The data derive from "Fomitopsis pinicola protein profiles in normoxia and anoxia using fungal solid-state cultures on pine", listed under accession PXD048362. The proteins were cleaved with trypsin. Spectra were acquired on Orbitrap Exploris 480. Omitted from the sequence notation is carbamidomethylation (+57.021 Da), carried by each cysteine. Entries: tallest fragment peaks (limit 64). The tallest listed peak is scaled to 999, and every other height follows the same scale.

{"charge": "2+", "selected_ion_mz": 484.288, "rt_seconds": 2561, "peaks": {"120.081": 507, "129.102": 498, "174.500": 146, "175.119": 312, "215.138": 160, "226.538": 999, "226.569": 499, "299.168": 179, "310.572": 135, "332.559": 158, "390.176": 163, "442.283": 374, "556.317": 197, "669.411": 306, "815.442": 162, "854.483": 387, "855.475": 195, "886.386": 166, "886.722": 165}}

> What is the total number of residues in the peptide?
Residues: 9.

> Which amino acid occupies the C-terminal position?
Arginine, written R.

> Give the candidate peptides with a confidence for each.
IGQLNPLGR (confidence 99%)

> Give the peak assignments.
854.483 -> y(8) | 442.283 -> y(4) | 175.119 -> y(1) | 669.411 -> y(6) | 556.317 -> y(5) | 299.168 -> b(3)

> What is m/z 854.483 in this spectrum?
m/z 854.483 is labelled y(8), which refers to the last 8 residues (GQLNPLGR), charge 1+.

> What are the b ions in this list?
b3.

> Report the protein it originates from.
NAD(P)-binding protein (DAEQUDRAFT_724775, A0A165RQ12, Daedalea quercina), residues 263 to 271 (shared; other genes: 1).